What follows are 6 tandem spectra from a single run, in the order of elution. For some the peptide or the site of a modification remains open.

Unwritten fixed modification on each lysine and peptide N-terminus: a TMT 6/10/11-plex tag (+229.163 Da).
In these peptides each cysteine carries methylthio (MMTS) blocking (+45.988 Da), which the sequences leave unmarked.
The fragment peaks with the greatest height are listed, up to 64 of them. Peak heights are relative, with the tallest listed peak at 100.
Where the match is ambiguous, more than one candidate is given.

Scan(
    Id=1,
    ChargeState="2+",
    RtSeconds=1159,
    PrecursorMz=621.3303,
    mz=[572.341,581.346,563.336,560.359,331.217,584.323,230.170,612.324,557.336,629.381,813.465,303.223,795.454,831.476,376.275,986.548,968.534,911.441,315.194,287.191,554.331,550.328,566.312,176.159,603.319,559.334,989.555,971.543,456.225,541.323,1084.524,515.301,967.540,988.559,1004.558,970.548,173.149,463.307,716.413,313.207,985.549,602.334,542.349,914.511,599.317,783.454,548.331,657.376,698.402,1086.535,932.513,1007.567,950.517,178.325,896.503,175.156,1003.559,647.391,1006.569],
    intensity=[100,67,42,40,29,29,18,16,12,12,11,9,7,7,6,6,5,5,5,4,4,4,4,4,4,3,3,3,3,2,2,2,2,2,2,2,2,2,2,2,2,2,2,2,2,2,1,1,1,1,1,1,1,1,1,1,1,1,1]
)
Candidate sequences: {"TPSS[Phospho]PSK": "almost certain"}
Peak identities:
- whole tag, 230.170
- a1, 303.223
- y4-H3PO4++, 315.194
- b1, 331.217
- y1, 376.275
- y6++, 456.225
- y2, 463.307
- b3, 515.301
- y3-H2O, 542.349
- y3, 560.359
- precursor-H3PO4++, 572.341
- b4-H3PO4, 584.323
- precursor-H2O++, 612.324
- y4-H3PO4, 629.381
- y5-H3PO4, 716.413
- y6-H3PO4, 813.465
- y6, 911.441

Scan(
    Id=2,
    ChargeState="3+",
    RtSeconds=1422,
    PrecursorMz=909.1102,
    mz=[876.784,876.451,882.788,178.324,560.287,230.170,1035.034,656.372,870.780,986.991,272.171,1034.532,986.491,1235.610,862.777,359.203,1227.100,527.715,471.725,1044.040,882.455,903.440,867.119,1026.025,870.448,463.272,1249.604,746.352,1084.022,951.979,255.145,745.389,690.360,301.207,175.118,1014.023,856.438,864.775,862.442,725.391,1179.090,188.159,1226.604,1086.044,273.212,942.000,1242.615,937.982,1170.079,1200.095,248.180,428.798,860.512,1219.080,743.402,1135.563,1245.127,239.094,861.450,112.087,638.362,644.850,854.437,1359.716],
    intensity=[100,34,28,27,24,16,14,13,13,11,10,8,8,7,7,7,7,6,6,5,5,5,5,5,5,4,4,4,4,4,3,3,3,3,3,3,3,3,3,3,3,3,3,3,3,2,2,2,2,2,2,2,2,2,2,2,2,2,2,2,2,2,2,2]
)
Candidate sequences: {"AGSDGEANKAEERES[Phospho]PTVSPR": "almost certain"}
Peak identities:
- imm(R-NH3), 112.087
- y1, 175.118
- whole tag, 230.170
- y2-NH3, 255.145
- y2, 272.171
- a1, 273.212
- b1, 301.207
- y3, 359.203
- b4, 560.287
- y6-H2O, 638.362
- b9++, 644.850
- y6, 656.372
- y7-H3PO4, 725.391
- b6, 746.352
- y8-H3PO4, 854.437
- precursor-H3PO4+++, 876.451
- precursor-H3PO4+++ M+1, 876.784
- precursor-NH3+++, 903.440
- b14++, 951.979
- b15-H3PO4++, 986.491
- b15-H3PO4++ M+1, 986.991
- y17-H3PO4++, 1034.532
- y17-H3PO4++ M+1, 1035.034
- y19-H3PO4++, 1135.563
- b10, 1359.716

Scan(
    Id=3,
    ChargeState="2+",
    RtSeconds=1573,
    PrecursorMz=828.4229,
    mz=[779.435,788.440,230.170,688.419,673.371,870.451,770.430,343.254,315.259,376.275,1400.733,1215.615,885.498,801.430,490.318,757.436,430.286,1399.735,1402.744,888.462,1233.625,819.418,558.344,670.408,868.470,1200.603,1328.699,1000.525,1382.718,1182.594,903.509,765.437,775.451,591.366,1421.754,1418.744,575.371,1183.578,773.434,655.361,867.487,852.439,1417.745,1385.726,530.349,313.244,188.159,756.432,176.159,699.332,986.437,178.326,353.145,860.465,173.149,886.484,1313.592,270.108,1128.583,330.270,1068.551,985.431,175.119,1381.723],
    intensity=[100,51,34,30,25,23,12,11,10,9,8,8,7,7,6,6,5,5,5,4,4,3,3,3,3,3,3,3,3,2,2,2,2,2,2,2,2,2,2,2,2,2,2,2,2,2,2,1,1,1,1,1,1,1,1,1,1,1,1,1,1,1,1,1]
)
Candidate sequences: {"ISQDQS[Phospho]PTNK": "almost certain"}
Peak identities:
- whole tag, 230.170
- a1, 315.259
- b1, 343.254
- y1, 376.275
- b2, 430.286
- y2, 490.318
- a3, 530.349
- b3, 558.344
- y3, 591.366
- b4-H2O, 655.361
- y4-H2O, 670.408
- b4, 673.371
- y4, 688.419
- y5-H3PO4, 757.436
- a5, 773.434
- precursor-H3PO4++, 779.435
- b5, 801.430
- precursor-H2O++, 819.418
- b6-H3PO4, 870.451
- y6-H3PO4, 885.498
- y7-H3PO4, 1000.525
- b8-H3PO4, 1068.551
- y8-H3PO4, 1128.583
- b9-H3PO4, 1182.594
- y9-H3PO4, 1215.615
- y9, 1313.592

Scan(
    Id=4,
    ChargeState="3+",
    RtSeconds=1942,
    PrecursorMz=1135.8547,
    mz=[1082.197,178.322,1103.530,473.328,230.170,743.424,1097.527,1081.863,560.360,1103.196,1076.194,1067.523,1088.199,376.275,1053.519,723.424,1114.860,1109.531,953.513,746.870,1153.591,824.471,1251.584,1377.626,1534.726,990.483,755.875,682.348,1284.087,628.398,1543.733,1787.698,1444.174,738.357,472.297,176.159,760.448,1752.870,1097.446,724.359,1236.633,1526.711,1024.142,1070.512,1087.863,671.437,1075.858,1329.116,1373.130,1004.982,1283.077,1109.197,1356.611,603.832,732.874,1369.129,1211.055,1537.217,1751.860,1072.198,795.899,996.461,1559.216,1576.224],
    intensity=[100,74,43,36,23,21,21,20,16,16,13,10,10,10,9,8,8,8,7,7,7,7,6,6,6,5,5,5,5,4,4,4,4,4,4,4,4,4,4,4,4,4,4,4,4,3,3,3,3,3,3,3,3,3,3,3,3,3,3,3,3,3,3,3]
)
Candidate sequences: {"IERDS[Phospho]REHEEPTTSEM[Oxidation]AEETYSPK": "more likely than not", "IERDSREHEEPTTS[Phospho]EM[Oxidation]AEETYSPK": "less likely", "IERDSREHEEPTT[Phospho]SEM[Oxidation]AEETYSPK": "less likely", "IERDSREHEEPT[Phospho]TSEM[Oxidation]AEETYSPK": "less likely"}
Peak identities for the leading candidate:
- whole tag, 230.170
- y1, 376.275
- b2, 472.297
- y2, 473.328
- y3, 560.360
- b3, 628.398
- b9-H3PO4++, 682.348
- y4, 723.424
- b4, 743.424
- b10-H3PO4++, 746.870
- y5, 824.471
- y6, 953.513
- precursor-H3PO4+++, 1103.196
- precursor-H3PO4+++ M+1, 1103.530
- y8, 1153.591
- y9-CH4SO, 1236.633
- y20-H3PO4++, 1283.077
- y14-CH4SO, 1751.860
- y14-CH4SO M+1, 1752.870

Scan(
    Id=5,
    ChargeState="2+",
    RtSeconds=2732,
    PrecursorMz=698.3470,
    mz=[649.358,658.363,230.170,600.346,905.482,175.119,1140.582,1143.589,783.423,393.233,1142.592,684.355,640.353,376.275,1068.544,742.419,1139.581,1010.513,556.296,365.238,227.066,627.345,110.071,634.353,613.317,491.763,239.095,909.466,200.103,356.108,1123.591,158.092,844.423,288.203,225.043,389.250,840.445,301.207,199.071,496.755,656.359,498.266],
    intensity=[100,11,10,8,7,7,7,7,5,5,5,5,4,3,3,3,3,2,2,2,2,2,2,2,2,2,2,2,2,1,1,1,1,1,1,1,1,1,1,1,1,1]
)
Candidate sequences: {"YYGAVGS[Phospho]TLR": "almost certain"}
Peak identities:
- y1-NH3, 158.092
- y1, 175.119
- whole tag, 230.170
- y2, 288.203
- a1, 365.238
- y3, 389.250
- b1, 393.233
- b2, 556.296
- b3, 613.317
- precursor-H3PO4++, 649.358
- a4, 656.359
- b4, 684.355
- y8-H3PO4, 742.419
- b5, 783.423
- b6, 840.445
- y9-H3PO4, 905.482
- b7-H3PO4, 909.466
- b8-H3PO4, 1010.513
- b9-H3PO4, 1123.591

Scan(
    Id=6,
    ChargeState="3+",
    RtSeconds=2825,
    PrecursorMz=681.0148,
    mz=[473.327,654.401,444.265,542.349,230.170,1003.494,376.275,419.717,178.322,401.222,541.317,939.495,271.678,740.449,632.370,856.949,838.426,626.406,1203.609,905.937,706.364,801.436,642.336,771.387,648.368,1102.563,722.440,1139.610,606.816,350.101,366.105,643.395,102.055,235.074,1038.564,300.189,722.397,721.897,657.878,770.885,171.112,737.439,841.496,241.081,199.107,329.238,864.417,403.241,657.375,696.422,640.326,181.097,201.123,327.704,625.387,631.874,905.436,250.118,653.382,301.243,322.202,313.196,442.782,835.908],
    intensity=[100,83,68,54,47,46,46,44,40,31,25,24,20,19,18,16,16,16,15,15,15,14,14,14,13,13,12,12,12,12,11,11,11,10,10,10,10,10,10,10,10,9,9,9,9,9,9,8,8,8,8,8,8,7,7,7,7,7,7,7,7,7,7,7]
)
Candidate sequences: {"VDPIM[Oxidation]SDVTPTS[Phospho]PK": "almost certain"}
Peak identities:
- int(TP-CO), 171.112
- int(TP-H2O), 181.097
- int(TP), 199.107
- int(VT), 201.123
- whole tag, 230.170
- int(M[Oxidation]S), 235.074
- y3-H3PO4++, 271.678
- a1, 301.243
- y4-H3PO4++, 322.202
- b1, 329.238
- int(M[Oxidation]SD), 350.101
- int(PTS[Phospho]), 366.105
- y1, 376.275
- y5++, 419.717
- b2, 444.265
- y2, 473.327
- b3, 541.317
- y3-H3PO4, 542.349
- a4, 626.406
- y3, 640.326
- y4-H3PO4, 643.395
- b4, 654.401
- b5-CH4SO, 737.439
- y5-H3PO4, 740.449
- b5, 801.436
- y5, 838.426
- y6-H3PO4, 841.496
- b7-CH4SO, 939.495
- b7, 1003.494
- b8-CH4SO, 1038.564
- b8, 1102.563
- b9-CH4SO, 1139.610
- b9, 1203.609

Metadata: Taxon: Mus musculus. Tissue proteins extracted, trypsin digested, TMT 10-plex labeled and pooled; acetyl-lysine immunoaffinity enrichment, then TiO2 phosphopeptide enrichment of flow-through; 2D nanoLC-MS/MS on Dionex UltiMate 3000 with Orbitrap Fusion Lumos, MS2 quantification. Conditions of this sample: strain: C57BL/6J; material: quadriceps muscle; extract: TiO2 phosphopeptide enrichment (acetyl-lysine flow-through); sex: female; mixed groups: young, aged, aged + Corylin, pooled reference. The digestion used trypsin. MS/MS acquired on Orbitrap Fusion Lumos.